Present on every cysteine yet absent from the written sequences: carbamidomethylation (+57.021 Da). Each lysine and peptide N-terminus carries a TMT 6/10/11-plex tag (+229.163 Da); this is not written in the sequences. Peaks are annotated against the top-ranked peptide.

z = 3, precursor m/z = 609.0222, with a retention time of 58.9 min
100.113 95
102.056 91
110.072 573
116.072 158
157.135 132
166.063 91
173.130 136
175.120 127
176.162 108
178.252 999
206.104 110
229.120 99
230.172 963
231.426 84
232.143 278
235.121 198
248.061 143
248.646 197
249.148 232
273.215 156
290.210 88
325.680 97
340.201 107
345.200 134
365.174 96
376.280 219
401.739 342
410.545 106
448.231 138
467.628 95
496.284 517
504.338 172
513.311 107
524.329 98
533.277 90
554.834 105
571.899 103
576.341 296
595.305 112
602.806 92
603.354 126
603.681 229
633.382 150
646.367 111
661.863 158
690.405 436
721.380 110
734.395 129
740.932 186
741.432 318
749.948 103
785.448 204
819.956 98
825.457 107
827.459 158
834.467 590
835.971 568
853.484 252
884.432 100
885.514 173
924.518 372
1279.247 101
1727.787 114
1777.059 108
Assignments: 102.056 -> immonium E, 110.072 -> immonium H, 230.172 -> whole tag, 345.200 -> b1, 376.280 -> y1, 401.739 -> b5^2, 504.338 -> y3, 533.277 -> b3, 633.382 -> y4, 646.367 -> b4, 690.405 -> y5, 740.932 -> y12^2, 741.432 -> y12^2 13C, 785.448 -> b5-17, 827.459 -> y6, 924.518 -> y7
Match: DTSLRVPHGEAGK
Assignment confidence: 0.99
PTMs: only the fixed ones | Calculated mass: 1824.0259 Da | Mass error: +10.3 ppm | Source protein: DNA-directed RNA polymerase subunit beta (rpoB, B8G1V8) | Order taken from the database: T2-S3, A11-G12

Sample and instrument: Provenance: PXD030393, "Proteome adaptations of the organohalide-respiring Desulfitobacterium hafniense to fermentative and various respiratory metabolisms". The sample was sourced from Desulfitobacterium hafniense DCB-2. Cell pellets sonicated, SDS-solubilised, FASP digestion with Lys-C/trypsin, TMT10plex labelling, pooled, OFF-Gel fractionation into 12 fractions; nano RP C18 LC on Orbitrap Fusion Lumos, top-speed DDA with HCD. Recorded for this sample: strain: DCB-2; material: cells; extract: OFF-Gel peptide fraction; fraction: 09. Protein digestion was performed with trypsin. Instrument: Orbitrap Fusion Lumos; fragmentation: HCD.